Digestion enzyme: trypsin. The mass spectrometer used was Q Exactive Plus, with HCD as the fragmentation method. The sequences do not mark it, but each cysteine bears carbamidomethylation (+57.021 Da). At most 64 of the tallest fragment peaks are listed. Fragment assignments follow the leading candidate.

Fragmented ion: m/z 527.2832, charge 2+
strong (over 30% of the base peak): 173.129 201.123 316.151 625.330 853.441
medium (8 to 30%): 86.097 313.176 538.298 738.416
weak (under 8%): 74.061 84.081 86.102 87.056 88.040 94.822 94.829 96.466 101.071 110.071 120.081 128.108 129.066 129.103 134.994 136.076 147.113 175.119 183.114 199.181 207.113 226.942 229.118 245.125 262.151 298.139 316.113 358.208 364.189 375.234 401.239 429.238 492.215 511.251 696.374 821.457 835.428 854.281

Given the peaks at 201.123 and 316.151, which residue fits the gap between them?
For a gap of 115.028, the match is aspartate (D), with residue mass 115.027.

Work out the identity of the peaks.
175.12,y1 +R
262.15,y2 +S
375.23,y3 +L
538.30,y4 +Y
625.33,y5 +S
738.42,y6 +L
853.44,y7 +D
201.12,b2 +SL
316.15,b3 +D
429.24,b4 +L
245.13,y2-NH3
358.21,y3-NH3
835.43,y7-H2O
183.11,b2-H2O
298.14,b3-H2O
173.13,a2
401.24,a4
229.12,internal LD
364.19,internal LSY
86.10,immonium L/I
88.04,immonium D
136.08,immonium Y

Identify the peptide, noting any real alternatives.
SLDLSYLSR [0.99]

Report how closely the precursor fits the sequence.
Against the calculated m/z of 527.2824, the error is +1.5 ppm.

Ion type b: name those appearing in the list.
b2, b3 and b4.

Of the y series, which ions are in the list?
y1, y2, y3, y4, y5, y6 and y7.